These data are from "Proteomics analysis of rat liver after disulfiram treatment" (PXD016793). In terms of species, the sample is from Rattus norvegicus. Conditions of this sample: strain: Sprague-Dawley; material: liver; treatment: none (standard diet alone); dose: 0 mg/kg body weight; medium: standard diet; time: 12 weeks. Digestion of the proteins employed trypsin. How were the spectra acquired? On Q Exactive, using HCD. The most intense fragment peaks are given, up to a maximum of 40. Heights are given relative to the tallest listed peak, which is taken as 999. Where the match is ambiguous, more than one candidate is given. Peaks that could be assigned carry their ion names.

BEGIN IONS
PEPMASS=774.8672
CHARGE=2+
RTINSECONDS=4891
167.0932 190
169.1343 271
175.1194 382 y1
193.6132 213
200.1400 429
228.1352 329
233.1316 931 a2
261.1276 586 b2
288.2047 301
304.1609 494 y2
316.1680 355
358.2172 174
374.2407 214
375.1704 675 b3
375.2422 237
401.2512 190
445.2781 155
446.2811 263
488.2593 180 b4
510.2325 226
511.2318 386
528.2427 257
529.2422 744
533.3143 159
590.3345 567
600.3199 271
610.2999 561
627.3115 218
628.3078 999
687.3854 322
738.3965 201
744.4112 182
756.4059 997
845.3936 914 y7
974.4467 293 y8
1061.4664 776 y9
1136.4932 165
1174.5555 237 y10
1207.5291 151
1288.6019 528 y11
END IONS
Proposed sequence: M(+15.99)INLSEPDTIDER (very strong)
PTMs: oxidation on M1
Formula: C63H105N17O26S
Intensity explained: 38%
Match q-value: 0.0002
Protein's organism: Rattus norvegicus
Precursor neutral mass: 1547.720 Da